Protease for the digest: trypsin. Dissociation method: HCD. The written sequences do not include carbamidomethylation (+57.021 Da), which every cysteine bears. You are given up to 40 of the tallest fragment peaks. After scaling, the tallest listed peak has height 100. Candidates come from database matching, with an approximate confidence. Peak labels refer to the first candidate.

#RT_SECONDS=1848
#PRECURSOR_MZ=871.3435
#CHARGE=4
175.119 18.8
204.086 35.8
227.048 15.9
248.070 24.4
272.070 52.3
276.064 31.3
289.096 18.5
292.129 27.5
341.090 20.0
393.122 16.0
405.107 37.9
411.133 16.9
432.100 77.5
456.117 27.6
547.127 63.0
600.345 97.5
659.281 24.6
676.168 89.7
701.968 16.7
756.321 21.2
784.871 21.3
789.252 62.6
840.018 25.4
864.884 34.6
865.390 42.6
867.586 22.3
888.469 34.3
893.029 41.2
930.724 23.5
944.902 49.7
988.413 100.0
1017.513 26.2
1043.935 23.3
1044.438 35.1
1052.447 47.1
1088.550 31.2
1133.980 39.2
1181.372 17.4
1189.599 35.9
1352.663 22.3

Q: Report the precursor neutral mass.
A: By the relation M = (m/z − 1.00728) × 4, M is 3481.345 Da.

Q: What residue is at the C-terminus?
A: R = arginine.

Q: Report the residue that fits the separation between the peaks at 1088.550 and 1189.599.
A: Taking the difference yields 101.049, in agreement with threonine (T), residue mass 101.048.

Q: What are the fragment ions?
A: 175.119 y1, 600.345 y5, 888.469 y7, 1017.513 y8, 1088.550 y9, 1189.599 y10, 1352.663 y11, 784.871 y13^2, 864.884 y14^2, 944.902 y15^2, 988.413 y16^2, 659.281 y16^3, 1052.447 y17^2, 701.968 y17^3, 1133.980 y18^2, 756.321 y18^3, 893.029 y21^3, 930.724 y22^3, 289.096 b2, 1043.935 y17-17^2, 272.070 b2-17, 432.100 b3-17, 547.127 b4-17, 676.168 b5-17, 789.252 b6-17, 248.070 CS internal, 276.064 CD internal, 292.129 YQ internal, 393.122 CSY-18 internal, 405.107 CDE internal, 411.133 CSY internal, 865.390 y14^2+i, 1044.438 y17-17^2+i

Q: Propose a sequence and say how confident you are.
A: CQCDELCSYYQSCCTDYTAECKPQVTR
Est. probability: 98%
Other candidates: none close

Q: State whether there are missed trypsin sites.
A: Missed cleavages: none.

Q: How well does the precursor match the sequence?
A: The error is 0.0 ppm, given a calculated m/z of 871.3435.

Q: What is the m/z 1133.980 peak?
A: Ion: y18^2. m/z: 1133.980. Corresponds to the last 18 residues (YQSCCTDYTAECKPQVTR), charge 2+.

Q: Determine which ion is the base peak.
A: The peak at m/z 988.413 is assigned to y16^2, which represents the last 16 residues (SCCTDYTAECKPQVTR), charge 2+.